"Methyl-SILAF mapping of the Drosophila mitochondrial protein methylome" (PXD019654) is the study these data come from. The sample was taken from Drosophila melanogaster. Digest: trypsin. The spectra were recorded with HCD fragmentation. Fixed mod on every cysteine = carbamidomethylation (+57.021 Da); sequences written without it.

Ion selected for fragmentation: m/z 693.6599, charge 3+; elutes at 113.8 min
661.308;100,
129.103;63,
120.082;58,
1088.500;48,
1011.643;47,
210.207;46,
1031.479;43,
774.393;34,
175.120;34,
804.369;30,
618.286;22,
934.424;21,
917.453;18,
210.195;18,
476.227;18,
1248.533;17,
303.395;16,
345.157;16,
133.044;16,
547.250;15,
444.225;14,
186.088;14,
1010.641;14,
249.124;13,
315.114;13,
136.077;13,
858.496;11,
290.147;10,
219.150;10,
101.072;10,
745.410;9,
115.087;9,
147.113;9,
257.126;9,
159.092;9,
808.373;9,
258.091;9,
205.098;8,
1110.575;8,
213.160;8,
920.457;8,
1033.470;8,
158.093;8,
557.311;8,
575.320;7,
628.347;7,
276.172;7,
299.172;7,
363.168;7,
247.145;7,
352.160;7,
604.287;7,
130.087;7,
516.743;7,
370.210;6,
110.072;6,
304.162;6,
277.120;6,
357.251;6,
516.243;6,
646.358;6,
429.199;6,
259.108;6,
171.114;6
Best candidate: FGGTVLANACGPCIGQWDR (99%)
Monoisotopic mass: 2077.9462 Da
Mass error: +5.6 ppm
Matched intensity: 56%
Bond coverage: 14 of 18
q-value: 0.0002
Ions assigned:
101.07	Imm-Q
120.08	Imm-F
133.04	Imm-C(cam)
158.09	y1-NH3
159.09	Imm-W
171.11	internal-IG
175.12	y1
186.09	internal-AN
205.10	b2
213.16	internal-VL
257.13	internal-ANA
258.09	internal-PC
290.15	y2
299.17	internal-LAN
315.11	internal-CGP
345.16	b4-H2O
363.17	b4
370.21	internal-LANA
444.23	b5-H2O
476.23	y3
516.24	y8++
516.74	y8++ isotope
557.31	b6-H2O
575.32	b6
604.29	y4
628.35	b7-H2O
646.36	b7
661.31	y5
774.39	y6
934.42	y7
1031.48	y8
1088.50	y9
1248.53	y10